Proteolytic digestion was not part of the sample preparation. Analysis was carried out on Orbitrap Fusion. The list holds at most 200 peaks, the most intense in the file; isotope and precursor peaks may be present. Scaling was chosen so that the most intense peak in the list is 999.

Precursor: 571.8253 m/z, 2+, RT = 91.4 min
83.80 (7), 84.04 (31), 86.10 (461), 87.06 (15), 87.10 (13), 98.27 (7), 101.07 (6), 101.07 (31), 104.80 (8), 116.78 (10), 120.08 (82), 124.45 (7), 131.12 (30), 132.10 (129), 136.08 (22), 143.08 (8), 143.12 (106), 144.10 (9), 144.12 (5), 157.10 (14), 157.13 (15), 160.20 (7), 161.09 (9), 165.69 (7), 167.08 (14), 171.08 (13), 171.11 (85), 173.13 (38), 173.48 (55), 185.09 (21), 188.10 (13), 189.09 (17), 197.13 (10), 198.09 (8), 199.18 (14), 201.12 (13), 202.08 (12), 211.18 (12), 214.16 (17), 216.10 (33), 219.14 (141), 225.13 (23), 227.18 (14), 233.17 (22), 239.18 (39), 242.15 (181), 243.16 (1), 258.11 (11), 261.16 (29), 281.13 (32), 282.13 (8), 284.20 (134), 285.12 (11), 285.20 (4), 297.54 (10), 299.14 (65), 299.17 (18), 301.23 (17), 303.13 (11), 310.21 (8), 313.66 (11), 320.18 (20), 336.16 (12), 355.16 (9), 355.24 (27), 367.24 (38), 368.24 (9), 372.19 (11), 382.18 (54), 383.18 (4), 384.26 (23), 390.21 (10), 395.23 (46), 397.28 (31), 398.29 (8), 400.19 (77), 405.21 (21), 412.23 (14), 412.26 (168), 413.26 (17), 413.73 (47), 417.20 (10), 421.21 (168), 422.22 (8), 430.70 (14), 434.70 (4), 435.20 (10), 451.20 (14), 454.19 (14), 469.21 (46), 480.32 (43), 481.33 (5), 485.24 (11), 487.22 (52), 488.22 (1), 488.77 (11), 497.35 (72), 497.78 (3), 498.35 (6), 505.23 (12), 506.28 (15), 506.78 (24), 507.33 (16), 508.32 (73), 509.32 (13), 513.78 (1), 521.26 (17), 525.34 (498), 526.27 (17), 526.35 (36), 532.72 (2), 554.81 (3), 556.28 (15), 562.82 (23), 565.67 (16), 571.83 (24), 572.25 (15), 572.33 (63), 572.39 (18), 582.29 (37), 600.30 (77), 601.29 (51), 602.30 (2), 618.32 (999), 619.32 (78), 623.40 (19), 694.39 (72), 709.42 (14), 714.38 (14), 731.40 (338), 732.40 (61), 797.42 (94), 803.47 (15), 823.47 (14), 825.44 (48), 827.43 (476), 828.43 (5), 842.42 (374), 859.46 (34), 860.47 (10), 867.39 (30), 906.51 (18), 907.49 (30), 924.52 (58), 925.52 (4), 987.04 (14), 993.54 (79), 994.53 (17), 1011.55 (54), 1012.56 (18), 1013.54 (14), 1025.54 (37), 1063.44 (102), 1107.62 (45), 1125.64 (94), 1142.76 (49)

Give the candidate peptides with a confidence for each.
GLLQLPSNTSL
Certainty: high, 99%

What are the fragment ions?
Q-NH3 immonium 84.04
L/I immonium 86.10
N immonium 87.06
L/I immonium+i 87.10
Q immonium 101.07
y1 132.10
a2 143.12
a2+i 144.12
internal PS-CO 157.10
internal TS-CO 161.09
internal PS-H2O 167.08
internal TS-H2O 171.08
b2 171.11
internal PS 185.09
internal NT-CO 188.10
internal TS 189.09
internal NT-H2O 198.09
internal LL-CO 199.18
y2-H2O 201.12
internal SN 202.08
internal LQ-CO 214.16
internal NT 216.10
y2 219.14
internal LL 227.18
internal LQ 242.15
internal LQ+i 243.16
internal PSN-H2O 281.13
internal PSN-H2O+i 282.13
b3 284.20
internal SNT-H2O 285.12
b3+i 285.20
internal PSN 299.14
internal SNT 303.13
y3 320.18
internal LLQ 355.24
a4 384.26
b4-NH3 395.23
internal PSNT 400.19
internal LPSN 412.23
b4 412.26
b4+i 413.26
y4-NH3 417.20
internal PSNTS 487.22
internal PSNTS+i 488.22
a5 497.35
a5+i 498.35
b5-H2O 507.33
b5-NH3 508.32
b5-NH3+i 509.32
y5 521.26
b5 525.34
b5+i 526.35
p-H2O^2 562.82
y6-H2O 600.30
y6-NH3 601.29
y6-NH3+i 602.30
y6 618.32
y6+i 619.32
b7 709.42
y7-NH3 714.38
y7 731.40
y7+i 732.40
b8 823.47
y8-NH3 842.42
y8 859.46
y8+i 860.47
b9-H2O 906.51
b9-NH3 907.49
b9 924.52
b9+i 925.52
b10-H2O 993.54
b10 1011.55
b10+i 1012.56